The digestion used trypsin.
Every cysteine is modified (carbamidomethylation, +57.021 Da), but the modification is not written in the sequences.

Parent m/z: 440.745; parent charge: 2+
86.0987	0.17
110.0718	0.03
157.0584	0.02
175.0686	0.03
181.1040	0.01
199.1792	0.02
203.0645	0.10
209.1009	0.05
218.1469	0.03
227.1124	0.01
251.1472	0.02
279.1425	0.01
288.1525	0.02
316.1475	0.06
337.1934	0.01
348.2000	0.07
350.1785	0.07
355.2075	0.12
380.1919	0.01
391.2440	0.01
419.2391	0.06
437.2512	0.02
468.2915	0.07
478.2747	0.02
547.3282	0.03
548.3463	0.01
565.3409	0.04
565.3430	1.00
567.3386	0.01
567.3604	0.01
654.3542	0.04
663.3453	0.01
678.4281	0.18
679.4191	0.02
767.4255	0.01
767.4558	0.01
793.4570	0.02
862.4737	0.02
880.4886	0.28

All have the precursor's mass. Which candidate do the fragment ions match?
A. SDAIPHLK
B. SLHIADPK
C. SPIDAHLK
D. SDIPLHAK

Answer D: SDIPLHAK. b and y ions that find a matching peak: 3 for A, 1 for B, 2 for C and 9 for D.

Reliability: 99%
Assignments:
- y2, 218.1469
- y3, 355.2075
- y4, 468.2915
- y5, 565.3430
- y6, 678.4281
- y7, 793.4570
- b2, 203.0645
- b3, 316.1475
- b6, 663.3453
- a2, 175.0686
- a3, 288.1525
- parent, 880.4886
- internal-HA, 209.1009
- internal-LH, 251.1472
- internal-PLH, 348.2000
- internal-PLHA, 419.2391
- imm. L/I, 86.0987
- imm. H, 110.0718